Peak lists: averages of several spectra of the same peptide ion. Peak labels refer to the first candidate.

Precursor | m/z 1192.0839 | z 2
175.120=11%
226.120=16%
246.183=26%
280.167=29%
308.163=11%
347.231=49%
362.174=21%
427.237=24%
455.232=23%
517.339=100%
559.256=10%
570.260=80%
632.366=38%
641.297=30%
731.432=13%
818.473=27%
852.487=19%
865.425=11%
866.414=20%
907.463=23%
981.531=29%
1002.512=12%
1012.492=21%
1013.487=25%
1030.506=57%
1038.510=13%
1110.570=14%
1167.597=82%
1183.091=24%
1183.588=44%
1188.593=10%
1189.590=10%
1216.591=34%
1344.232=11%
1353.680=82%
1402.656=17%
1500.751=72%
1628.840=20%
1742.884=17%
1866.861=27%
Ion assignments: 246.183 [y2], 347.231 [y3], 517.339 [y5], 632.366 [y6], 731.432 [y7], 818.473 [y8], 981.531 [y9], 1110.570 [y10], 1167.597 [y11], 1353.680 [y12], 1500.751 [y13], 1628.840 [y14], 1742.884 [y15], 907.463 [y16²⁺], 1038.510 [y18²⁺], 308.163 [b3], 455.232 [b4], 570.260 [b5], 641.297 [b6], 1030.506 [b9], 1216.591 [b10], 1402.656 [b12], 1866.861 [b16], 865.425 [b8-H2O], 866.414 [b8-NH3], 1012.492 [b9-H2O], 1013.487 [b9-NH3], 280.167 [a3], 427.237 [a4], 1002.512 [a9], 1188.593 [a10], 1183.091 [prec-H2O²⁺], 1183.588 [prec-NH3²⁺], 362.174 [VFD internal], 1189.590 [a10 iso1]
First choice: Q[Gln->pyro-Glu]PVFDANKFWGEYSVDGLTVK
Probability: 99%
Alternatives: none
Elemental formula: C112H159N25O33
Theoretical neutral mass: 2382.1532 Da
Share of listed intensity explained: 94%
Bonds covered: 16 of 20

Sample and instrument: Sample organism: Escherichia coli. Fragmented by HCD.